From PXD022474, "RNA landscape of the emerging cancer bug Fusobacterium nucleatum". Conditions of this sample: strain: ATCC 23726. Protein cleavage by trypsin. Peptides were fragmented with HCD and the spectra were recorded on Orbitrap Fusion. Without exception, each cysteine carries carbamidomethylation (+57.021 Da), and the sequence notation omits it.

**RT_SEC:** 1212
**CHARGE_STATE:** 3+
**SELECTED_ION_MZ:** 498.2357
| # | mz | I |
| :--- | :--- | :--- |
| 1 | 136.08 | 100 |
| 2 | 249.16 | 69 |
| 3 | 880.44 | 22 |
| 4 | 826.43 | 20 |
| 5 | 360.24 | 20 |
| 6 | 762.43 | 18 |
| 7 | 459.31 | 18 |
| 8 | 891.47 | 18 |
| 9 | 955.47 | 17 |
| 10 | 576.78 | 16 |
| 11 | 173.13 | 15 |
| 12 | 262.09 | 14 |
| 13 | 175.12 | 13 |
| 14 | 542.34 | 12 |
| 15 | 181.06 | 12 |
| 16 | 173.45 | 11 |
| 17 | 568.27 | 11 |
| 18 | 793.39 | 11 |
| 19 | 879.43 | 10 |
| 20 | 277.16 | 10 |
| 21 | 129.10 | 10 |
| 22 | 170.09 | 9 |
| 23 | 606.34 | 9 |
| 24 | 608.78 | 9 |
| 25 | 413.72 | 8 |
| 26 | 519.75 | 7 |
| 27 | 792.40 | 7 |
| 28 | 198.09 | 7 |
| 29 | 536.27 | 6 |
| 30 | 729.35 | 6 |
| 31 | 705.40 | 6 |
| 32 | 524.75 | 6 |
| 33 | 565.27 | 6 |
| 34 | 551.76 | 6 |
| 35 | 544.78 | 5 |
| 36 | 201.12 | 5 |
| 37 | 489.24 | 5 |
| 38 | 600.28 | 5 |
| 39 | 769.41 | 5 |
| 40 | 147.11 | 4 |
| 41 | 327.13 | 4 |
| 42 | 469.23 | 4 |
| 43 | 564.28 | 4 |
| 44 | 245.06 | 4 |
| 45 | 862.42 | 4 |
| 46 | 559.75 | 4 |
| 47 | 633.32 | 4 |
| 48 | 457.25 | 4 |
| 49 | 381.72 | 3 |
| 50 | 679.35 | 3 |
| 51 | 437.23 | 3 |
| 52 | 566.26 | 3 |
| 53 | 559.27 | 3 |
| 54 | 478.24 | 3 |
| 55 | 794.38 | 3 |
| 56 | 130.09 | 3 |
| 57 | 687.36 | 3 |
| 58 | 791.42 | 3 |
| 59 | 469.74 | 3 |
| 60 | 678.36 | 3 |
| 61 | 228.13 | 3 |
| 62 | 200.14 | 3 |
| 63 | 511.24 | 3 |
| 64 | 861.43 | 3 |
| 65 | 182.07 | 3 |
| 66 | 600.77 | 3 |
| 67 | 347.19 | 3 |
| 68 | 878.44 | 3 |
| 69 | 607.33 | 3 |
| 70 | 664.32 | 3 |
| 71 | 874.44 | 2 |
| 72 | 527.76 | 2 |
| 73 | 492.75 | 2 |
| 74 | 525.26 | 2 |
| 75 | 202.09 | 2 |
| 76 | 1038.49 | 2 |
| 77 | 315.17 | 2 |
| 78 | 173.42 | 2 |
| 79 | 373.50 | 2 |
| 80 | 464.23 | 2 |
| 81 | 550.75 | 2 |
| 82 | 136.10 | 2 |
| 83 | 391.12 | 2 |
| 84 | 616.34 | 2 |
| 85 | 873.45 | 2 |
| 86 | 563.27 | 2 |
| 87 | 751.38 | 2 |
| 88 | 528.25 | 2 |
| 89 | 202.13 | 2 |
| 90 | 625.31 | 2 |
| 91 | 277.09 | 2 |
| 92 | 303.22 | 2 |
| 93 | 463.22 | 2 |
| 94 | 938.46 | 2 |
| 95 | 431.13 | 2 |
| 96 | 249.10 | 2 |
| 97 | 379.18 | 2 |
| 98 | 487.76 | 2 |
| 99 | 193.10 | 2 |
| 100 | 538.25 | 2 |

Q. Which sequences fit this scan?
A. YINM[Oxidation]EGYM[Oxidation]VGKR (99%)

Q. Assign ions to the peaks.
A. y1 (175.12), y2 (303.22), y3 (360.24), y4 (459.31), y5 (606.34), y6 (769.41), y7 (826.43), y7^2 (413.72), y8 (955.47), y8^2 (478.24), y9^2 (551.76), y10^2 (608.78), b2 (277.16), y5-CH4SO (542.34), y7-CH4SO (762.43), y7-CH4SO^2 (381.72), y8-CH4SO (891.47), y8-H2O^2 (469.23), y9-CH4SO^2 (519.75), y10-CH4SO^2 (576.78), a2 (249.16), int. IN-CO (200.14), int. IN (228.13), int. NM[Oxidation] (262.09), imm(Y) (136.08)

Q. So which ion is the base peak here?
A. At m/z 136.08 the ion is imm(Y), which denotes the immonium ion of tyrosine.

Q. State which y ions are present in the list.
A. y1, y2, y3, y4, y5, y6, y7, y8, y9 and y10.